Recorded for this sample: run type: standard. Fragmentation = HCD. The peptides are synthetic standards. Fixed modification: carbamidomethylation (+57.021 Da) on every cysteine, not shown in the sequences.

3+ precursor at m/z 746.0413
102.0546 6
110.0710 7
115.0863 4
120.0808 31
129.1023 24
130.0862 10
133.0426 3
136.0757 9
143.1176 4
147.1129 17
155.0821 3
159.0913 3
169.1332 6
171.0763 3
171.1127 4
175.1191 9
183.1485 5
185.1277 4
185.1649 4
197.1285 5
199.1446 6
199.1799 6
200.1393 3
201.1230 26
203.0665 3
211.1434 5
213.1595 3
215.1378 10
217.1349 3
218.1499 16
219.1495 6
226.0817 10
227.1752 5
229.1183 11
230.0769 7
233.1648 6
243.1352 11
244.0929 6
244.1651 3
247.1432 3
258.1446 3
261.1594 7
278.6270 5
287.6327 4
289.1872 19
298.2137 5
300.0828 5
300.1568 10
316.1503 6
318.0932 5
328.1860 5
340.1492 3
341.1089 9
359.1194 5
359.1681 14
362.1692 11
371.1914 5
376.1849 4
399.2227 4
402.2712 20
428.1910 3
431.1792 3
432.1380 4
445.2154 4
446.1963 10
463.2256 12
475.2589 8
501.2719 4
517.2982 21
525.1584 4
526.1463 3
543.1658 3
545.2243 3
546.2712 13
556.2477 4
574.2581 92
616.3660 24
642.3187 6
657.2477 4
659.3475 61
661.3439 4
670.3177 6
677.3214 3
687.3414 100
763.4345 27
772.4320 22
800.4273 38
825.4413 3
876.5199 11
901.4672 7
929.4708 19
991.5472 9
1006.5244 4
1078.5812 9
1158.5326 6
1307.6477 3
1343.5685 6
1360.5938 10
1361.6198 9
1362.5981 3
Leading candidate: RSDSQIIENDSDLFVDLAAK (prob. 99%)
Mods: none | Chemical formula: C95H154N26O36 | Explained intensity: 81% | Backbone bonds with an ion: 16 of 19 | Order taken from the database: R1-D3, N9-D10
Assigned peaks: immonium E = 102.0546; immonium F = 120.0808; y1-18 = 129.1023; y1-17 = 130.0862; y1 = 147.1129; int. LA = 185.1277; int. II-28 = 199.1799; y2-18 = 200.1393; y2-17 = 201.1230; int. SD = 203.0665; int. IE-28 = 215.1378; y2 = 218.1499; int. FV-28 = 219.1495; int. EN-18 = 226.0817; int. II = 227.1752; int. DL = 229.1183; int. ND = 230.0769; int. LF-28 = 233.1648; int. IE = 243.1352; int. EN = 244.0929; int. FV = 247.1432; int. LF = 261.1594; b5-18^2 = 278.6270; b5^2 = 287.6327; y3 = 289.1872; int. DSD-18 = 300.0828; int. DLA = 300.1568; int. SDL = 316.1503; int. DSD = 318.0932; int. VDL = 328.1860; int. END-18 = 341.1089; int. END = 359.1194; b3 = 359.1681; int. FVD = 362.1692; int. DLAA = 371.1914; int. DLF = 376.1849; int. VDLA = 399.2227; y4 = 402.2712; b4-18 = 428.1910; int. DSDL = 431.1792; int. NDSD = 432.1380; b4 = 446.1963; int. DLFV = 475.2589; y5 = 517.2982; b5-18 = 556.2477; b5 = 574.2581; y6 = 616.3660; a6 = 659.3475; b6-17 = 670.3177; b6 = 687.3414; y7 = 763.4345; a7 = 772.4320; b7 = 800.4273; y8 = 876.5199; b8 = 929.4708; y9 = 991.5472; y10 = 1078.5812; b10 = 1158.5326; y12 = 1307.6477; b12-17 = 1343.5685; b12 = 1360.5938